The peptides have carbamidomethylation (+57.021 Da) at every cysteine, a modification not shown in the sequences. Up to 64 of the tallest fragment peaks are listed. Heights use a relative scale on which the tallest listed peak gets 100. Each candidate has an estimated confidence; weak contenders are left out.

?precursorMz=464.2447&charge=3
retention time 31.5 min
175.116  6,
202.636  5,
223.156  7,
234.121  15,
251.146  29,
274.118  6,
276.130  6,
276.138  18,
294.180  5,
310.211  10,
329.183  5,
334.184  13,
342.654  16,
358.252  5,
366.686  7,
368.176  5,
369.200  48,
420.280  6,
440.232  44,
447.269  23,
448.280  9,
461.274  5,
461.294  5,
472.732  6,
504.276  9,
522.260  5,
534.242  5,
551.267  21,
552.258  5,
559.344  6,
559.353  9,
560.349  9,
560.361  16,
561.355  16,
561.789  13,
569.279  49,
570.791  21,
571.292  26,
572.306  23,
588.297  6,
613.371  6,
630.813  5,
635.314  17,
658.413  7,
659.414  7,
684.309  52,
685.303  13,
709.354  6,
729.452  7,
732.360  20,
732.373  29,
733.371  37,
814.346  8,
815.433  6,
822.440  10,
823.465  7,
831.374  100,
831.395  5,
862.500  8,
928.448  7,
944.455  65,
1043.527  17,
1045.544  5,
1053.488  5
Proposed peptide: IHPVIFDEAGHR 0.99
Modified residues: none; Formula: C63H95N19O17; Backbone bonds with an ion: 9 of 11; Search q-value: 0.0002; Protein's organism: Candidatus Lokiarchaeum; Residues whose order the peaks leave open: I1-H2, G10-H11
Assigned peaks: y1+ (175.116), y3+ (369.200), y4+ (440.232), y5+ (569.279), y6+ (684.309), y6++ (342.654), y7+ (831.374), y8+ (944.455), y8++ (472.732), y9+ (1043.527), y9++ (522.260), y10++ (570.791), b2+ (251.146), b4+ (447.269), b5+ (560.361), b7+ (822.440), y5-H2O+ (551.267), y5-NH3+ (552.258), y5-H2O++ (276.138), y7-NH3+ (814.346), y10-H2O++ (561.789), y11-NH3++ (630.813), a2+ (223.156), internal PVI (310.211), internal HPV (334.184), internal PVIFD (572.306), y10++ M+1 (571.292)

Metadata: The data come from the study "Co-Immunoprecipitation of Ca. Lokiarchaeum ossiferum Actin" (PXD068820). Source organism: Candidatus Lokiarchaeum ossiferum. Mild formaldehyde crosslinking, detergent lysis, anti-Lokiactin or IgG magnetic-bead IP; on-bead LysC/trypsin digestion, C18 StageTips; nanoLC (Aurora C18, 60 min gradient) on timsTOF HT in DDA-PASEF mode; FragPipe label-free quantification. Conditions of this sample: material: formaldehyde-crosslinked cell lysate; treatment: anti-Lokiactin antibody pull-down; extract: immunoprecipitation, on-bead digest. Enzyme: trypsin. Acquired on timsTOF HT.